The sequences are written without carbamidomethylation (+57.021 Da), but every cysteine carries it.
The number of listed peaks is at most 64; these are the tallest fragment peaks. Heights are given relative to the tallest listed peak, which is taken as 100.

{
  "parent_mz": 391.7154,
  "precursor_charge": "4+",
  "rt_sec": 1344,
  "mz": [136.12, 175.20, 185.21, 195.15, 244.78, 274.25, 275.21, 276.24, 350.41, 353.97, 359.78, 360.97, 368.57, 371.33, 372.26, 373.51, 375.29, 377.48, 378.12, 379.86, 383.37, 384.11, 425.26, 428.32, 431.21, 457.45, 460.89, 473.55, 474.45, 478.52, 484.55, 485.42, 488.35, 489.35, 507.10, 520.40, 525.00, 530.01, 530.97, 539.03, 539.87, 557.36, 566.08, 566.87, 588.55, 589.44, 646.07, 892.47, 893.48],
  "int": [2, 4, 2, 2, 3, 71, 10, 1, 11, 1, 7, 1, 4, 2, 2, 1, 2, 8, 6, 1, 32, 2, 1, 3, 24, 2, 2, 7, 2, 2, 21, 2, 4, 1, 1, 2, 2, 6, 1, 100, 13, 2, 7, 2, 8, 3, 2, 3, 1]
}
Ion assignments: 175.20 y1, 274.25 y2, 195.15 y3++, 488.35 y4, 244.78 y4++, 484.55 y12+++, 428.32 b4, 457.45 b8++, 539.03 b9++, 588.55 b10++, 646.07 b11++, 530.01 b9-H2O++, 431.21 b11+++ or y7-H2O++, 489.35 y4 13C
Suggested sequence: LAKDEKVEYVDVR, 0.99
Mods: none; Precursor mass error: +1.3 ppm; Bond coverage: 7 of 12; Protein match: Glutamine synthetase (glnA1, P9WN39); Location: 12-24

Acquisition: This one is from Mycobacterium tuberculosis variant bovis BCG. Conditions of this sample: strain: BCG; material: membrane vesicles; extract: SDS-PAGE in-gel tryptic digest. The protease used was trypsin. Measurements were performed with LTQ Orbitrap Velos Pro as the instrument. Fragment masses are of low resolution, good to about 0.5 m/z.